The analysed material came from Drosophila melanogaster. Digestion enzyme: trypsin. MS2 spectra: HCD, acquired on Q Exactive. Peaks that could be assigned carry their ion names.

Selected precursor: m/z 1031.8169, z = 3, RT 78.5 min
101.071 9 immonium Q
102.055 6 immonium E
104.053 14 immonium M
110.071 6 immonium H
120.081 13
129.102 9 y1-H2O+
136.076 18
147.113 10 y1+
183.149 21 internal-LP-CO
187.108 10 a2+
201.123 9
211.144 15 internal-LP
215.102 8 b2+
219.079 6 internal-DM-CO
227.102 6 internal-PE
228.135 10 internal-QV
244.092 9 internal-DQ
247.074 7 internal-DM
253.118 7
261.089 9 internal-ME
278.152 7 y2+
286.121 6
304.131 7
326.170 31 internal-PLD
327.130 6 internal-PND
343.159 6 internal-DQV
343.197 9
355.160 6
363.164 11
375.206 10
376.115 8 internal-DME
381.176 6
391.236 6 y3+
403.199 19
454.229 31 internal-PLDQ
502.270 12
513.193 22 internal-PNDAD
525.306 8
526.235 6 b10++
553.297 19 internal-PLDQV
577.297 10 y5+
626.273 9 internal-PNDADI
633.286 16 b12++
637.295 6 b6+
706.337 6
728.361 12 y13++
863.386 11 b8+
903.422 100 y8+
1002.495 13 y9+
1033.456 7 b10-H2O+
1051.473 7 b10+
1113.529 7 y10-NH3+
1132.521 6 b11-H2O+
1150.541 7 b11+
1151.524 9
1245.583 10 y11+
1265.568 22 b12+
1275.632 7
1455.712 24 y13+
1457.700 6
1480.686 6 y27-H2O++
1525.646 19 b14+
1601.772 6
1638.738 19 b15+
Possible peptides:
1) DVLDHGPETSVDMELPLDQVPNDADIMK (99%)
Mods: none
Formula: C131H209N33O49S2
Calculated monoisotopic mass: 3092.4318 Da
Protein match: 205 kDa microtubule-associated protein (Map205, P23226)
Location: 345-372
Stretches of unproven order: D1-V2, L3-G6, P7-E8, T9-S10, M13-E14, P16-L17, D18-Q19, P21-D23, A24-D25